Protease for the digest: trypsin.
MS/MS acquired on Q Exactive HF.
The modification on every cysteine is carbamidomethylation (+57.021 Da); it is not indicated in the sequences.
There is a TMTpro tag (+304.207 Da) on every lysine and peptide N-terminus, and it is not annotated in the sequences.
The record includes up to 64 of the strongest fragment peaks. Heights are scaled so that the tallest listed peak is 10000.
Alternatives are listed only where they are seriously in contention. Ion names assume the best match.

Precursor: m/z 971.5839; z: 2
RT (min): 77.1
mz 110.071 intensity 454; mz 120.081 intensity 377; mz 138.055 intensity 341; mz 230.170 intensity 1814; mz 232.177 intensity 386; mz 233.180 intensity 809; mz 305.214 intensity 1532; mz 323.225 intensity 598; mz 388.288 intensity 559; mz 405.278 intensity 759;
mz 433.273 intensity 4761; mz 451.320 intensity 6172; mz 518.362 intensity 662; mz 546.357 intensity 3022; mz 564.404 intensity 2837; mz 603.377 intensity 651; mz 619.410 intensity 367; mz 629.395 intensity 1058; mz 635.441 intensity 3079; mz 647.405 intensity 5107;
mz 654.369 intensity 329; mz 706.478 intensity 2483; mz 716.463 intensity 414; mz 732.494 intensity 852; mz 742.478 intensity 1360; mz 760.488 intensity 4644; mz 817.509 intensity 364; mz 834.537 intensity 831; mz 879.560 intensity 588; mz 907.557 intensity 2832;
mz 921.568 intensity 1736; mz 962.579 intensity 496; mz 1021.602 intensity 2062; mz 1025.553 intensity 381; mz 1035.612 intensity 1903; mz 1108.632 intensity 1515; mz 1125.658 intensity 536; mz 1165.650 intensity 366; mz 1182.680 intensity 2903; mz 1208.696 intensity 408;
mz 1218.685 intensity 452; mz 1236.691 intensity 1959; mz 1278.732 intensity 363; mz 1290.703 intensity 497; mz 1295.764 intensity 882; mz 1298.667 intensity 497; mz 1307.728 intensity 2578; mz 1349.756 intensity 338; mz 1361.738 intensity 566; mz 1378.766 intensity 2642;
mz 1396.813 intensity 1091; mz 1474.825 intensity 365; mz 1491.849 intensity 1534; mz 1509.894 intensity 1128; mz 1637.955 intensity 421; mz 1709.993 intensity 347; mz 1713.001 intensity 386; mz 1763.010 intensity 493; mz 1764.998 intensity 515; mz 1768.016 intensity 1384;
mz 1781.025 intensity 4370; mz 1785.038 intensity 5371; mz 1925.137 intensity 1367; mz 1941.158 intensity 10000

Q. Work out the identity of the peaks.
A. [(451.320, "y1"), (564.404, "y2"), (635.441, "y3"), (706.478, "y4"), (834.537, "y5"), (921.568, "y6"), (1035.612, "y7"), (1182.680, "y8"), (1295.764, "y9"), (1396.813, "y10"), (1509.894, "y11"), (433.273, "b1"), (546.357, "b2"), (647.405, "b3"), (760.488, "b4"), (907.557, "b5"), (1021.602, "b6"), (1108.632, "b7"), (1236.691, "b8"), (1307.728, "b9"), (1378.766, "b10"), (1491.849, "b11"), (817.509, "y5-NH3"), (1165.650, "y8-NH3"), (1278.732, "y9-NH3"), (629.395, "b3-H2O"), (742.478, "b4-H2O"), (1218.685, "b8-H2O"), (1290.703, "b9-NH3"), (1361.738, "b10-NH3"), (1474.825, "b11-NH3"), (405.278, "a1"), (518.362, "a2"), (619.410, "a3"), (732.494, "a4"), (879.560, "a5"), (1208.696, "a8"), (962.579, "prec-H2O^2+"), (120.081, "immonium F"), (305.214, "intact tag")]

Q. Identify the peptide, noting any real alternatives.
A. QLTIFNSQAAIK
Confidence: high
Other contenders: none found

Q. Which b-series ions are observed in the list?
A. b1, b2, b3, b4, b5, b6, b7, b8, b9, b10 and b11.

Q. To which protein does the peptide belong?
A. Neurexin-2 (Nrxn2, Q63374), residues 1288 to 1299 (shared; other genes: 1).

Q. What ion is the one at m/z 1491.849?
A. Identity of m/z 1491.849: b11 - the first 11 residues (QLTIFNSQAAI), charge 1+.

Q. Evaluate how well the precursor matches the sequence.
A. The deviation from the calculated m/z of 971.5845 is -0.6 ppm.